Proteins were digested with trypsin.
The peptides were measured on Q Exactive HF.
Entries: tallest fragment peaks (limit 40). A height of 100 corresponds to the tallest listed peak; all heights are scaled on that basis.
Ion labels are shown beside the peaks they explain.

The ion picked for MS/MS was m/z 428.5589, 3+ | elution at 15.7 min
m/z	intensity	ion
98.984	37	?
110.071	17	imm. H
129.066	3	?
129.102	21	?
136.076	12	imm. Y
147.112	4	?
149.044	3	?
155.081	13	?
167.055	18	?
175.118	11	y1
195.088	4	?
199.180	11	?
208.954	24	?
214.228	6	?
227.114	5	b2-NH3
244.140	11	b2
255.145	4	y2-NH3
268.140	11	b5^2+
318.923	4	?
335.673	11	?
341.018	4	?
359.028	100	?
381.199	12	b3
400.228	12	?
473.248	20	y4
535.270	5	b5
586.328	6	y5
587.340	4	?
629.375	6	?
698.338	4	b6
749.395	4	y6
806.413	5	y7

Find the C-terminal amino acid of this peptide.
R = arginine.

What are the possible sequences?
{"SRHPGYLNSPR": "99%"}

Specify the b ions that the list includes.
b2, b3, b5 and b6.

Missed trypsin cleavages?
1 found, after R2.